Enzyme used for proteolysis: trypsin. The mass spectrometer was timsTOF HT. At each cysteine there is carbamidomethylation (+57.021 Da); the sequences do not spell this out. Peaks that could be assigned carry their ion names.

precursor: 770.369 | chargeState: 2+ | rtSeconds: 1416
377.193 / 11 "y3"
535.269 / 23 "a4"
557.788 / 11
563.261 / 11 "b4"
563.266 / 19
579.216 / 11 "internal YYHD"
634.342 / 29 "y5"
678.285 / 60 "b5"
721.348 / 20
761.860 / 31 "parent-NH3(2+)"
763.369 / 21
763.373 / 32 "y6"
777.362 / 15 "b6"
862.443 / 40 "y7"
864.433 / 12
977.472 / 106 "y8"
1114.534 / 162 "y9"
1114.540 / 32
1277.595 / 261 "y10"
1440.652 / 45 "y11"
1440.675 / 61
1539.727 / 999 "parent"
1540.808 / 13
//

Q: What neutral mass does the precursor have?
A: In daltons, 1538.723, from (m/z − 1.00728) × 2.

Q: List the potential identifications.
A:
#1 VYYHDVEKEAMR, probability 0.99

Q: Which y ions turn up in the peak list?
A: y3, y5, y6, y7, y8, y9, y10 and y11.

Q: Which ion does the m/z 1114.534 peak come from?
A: Ion: y9. m/z: 1114.534. Corresponds to the last 9 residues (HDVEKEAMR), charge 1+.